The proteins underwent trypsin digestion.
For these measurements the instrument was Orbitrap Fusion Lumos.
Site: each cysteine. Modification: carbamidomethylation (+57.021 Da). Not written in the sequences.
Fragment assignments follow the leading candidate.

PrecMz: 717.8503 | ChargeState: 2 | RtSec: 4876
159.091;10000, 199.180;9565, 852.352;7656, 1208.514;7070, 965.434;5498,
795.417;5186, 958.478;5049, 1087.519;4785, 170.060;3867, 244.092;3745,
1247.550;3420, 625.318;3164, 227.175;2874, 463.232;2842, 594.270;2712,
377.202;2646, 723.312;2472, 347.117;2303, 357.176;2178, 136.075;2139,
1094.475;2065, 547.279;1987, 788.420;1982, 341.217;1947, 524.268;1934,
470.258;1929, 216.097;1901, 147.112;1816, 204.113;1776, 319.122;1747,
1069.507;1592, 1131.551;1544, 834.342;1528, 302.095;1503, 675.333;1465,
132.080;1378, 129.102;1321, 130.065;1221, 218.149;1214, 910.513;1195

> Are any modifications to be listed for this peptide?
None to report.

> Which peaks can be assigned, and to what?
147.112,y1 +K
218.149,y2 +A
463.232,y5 +GGM
594.270,y6 +M
723.312,y7 +E
852.352,y8 +E
965.434,y9 +I
1094.475,y10 +E
1208.514,y11 +N
227.175,b2 +LI
341.217,b3 +N
470.258,b4 +E
129.102,y1-H2O
834.342,y8-H2O
199.180,a2
216.097,internal-NE-CO
244.092,internal-NE
357.176,internal-INE

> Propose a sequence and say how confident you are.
{"LINEIEEMGGMAK": 0.99}
Probable co-eluting peptide: WCEYGLTFTEK [z=2] - b2 347.117, y3 377.202, y4 524.268, y5 625.318, y7 795.417, y8 958.478, y9 1087.519, y10 1247.550